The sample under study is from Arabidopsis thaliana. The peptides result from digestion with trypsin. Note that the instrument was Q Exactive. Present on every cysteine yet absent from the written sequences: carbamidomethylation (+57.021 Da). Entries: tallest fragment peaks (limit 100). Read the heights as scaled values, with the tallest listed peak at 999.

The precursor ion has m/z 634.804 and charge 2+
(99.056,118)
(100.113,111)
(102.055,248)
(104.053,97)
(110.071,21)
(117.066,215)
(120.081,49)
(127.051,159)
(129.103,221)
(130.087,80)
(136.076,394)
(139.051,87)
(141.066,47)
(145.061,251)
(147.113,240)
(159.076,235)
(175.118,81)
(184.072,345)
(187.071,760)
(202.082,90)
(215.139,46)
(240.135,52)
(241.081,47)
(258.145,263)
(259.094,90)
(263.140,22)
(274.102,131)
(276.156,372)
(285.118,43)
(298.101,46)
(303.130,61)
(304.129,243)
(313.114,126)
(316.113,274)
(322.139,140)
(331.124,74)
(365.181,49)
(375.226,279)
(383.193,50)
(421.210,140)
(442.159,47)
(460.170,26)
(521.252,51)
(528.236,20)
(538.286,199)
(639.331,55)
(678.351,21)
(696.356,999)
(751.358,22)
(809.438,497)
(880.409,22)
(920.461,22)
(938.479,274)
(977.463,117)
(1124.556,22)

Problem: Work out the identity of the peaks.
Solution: 147.113 = y1 +K; 276.156 = y2 +E; 375.226 = y3 +V; 538.286 = y4 +Y; 639.331 = y5 +T; 696.356 = y6 +G; 809.438 = y7 +I; 938.479 = y8 +E; 1124.556 = y10 +GE; 145.061 = b2 +GS; 202.082 = b3 +G; 331.124 = b4 +E; 460.170 = b5 +E; 129.103 = y1-18; 130.087 = y1-17; 258.145 = y2-18; 678.351 = y6-18; 920.461 = y8-18; 127.051 = b2-18; 184.072 = b3-18; 313.114 = b4-18; 442.159 = b5-18; 117.066 = a2; 303.130 = a4; 141.066 = GT-18 internal; 159.076 = GT internal; 187.071 = GE internal; 241.081 = EE-18 internal; 259.094 = EE internal; 263.140 = YV internal; 274.102 = SGE internal; 298.101 = GEE-18 internal; 304.129 = GTY-18 internal; 316.113 = GEE internal; 322.139 = GTY internal; 421.210 = GTYV internal; 102.055 = imm(E); 136.076 = imm(Y)

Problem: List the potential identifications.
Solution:
#1 GSGEEIGTYVEK - 0.99

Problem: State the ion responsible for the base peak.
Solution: At m/z 696.356 the ion is y6, which denotes the last 6 residues (GTYVEK), charge 1+.

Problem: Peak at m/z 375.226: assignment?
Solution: For m/z 375.226, the assignment is y3: the last 3 residues (VEK), charge 1+.